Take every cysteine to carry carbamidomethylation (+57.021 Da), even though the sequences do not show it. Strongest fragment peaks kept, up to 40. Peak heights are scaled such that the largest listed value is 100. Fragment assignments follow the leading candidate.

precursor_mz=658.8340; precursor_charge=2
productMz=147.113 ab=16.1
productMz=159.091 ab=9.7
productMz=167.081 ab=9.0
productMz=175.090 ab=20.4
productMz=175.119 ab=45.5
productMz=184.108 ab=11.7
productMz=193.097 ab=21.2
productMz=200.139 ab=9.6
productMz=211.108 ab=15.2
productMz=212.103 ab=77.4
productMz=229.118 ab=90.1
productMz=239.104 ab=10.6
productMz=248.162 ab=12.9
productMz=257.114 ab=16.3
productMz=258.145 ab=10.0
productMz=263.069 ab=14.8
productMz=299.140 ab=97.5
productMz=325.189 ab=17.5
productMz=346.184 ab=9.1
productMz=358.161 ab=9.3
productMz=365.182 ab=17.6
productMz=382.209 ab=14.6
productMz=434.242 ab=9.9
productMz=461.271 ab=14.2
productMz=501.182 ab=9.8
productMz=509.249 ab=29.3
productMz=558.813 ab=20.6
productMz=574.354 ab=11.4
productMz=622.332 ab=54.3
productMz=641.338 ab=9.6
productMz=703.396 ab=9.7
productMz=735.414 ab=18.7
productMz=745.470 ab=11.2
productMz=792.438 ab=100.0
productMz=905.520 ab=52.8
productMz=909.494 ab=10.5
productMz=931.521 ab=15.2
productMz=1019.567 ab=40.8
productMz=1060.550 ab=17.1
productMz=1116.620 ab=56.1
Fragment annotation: 147.113 [y1] | 229.118 [a2] | 239.104 [b2-H2O] | 257.114 [b2] | 258.145 [y2-NH3] | 358.161 [a3] | 461.271 [y4] | 501.182 [b4] | 574.354 [y5] | 703.396 [y6] | 1060.550 [y9]
Match: (+42.01)-DVEDLELSVQK, probability 55% / anything else, probability 45%
Observed mass: 1315.653 Da

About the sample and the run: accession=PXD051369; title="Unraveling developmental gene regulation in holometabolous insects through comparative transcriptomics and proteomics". Biological source: Bombyx mori. Proteins were digested with trypsin. Instrument: Orbitrap Exploris 480, HCD.